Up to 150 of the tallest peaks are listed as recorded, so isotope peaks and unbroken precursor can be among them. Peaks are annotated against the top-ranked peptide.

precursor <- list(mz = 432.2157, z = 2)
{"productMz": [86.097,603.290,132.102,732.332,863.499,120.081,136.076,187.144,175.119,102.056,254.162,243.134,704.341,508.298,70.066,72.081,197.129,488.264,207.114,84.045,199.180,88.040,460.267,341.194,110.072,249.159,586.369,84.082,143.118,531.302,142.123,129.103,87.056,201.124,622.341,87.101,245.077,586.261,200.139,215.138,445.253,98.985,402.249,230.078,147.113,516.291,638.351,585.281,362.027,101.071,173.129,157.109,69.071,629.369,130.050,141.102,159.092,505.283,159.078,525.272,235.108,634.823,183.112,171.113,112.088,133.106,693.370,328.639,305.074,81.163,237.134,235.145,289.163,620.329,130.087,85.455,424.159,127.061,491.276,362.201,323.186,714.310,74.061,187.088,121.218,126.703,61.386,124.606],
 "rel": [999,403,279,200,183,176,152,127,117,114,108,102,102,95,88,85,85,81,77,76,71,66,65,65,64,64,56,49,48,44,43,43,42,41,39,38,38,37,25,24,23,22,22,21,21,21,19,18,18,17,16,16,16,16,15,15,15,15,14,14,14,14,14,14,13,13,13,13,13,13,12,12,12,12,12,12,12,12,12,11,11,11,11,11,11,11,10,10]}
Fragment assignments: 132.102 = y1, 254.162 = b2, 341.194 = b3, 488.264 = b4, 603.290 = b5, 732.332 = b6, 243.134 = y2-H2O, 237.134 = b2-NH3, 323.186 = b3-H2O, 585.281 = b5-H2O, 586.261 = b5-NH3, 460.267 = a4, 704.341 = a6, 207.114 = internal-SF-CO, 235.108 = internal-SF, 245.077 = internal-DE, 70.066 = imm P, 84.045 = imm E-H2O, 86.097 = imm L/I, 88.040 = imm D, 102.056 = imm E, 112.088 = imm R-NH3, 120.081 = imm F, 87.101 = imm L/I 13C, 133.106 = y1 13C
Candidate: RPSFDEL
Est. probability: 0.98
Modified residues: none
Intensity explained: 60%
Bond coverage: 5 of 6
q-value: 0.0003
Protein: Endoplasmic oxidoreductin-1 (SMACR_04971, A0A8S8ZFU4)
Taxon: Sordaria macrospora
Order not fixed by the main ion series: R1-P2

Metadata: Sample species: Sordaria macrospora. Recorded for this sample: material: mycelium; medium: biomalt maize medium (BMM), liquid; time: 3 days growth; extract: anti-TagRFP-T pulldown, in-gel tryptic digest. The proteins were cleaved with trypsin. Tandem mass spectra were obtained on Q Exactive HF. Fragments with a clear isotope pattern were recalculated as singly charged ions.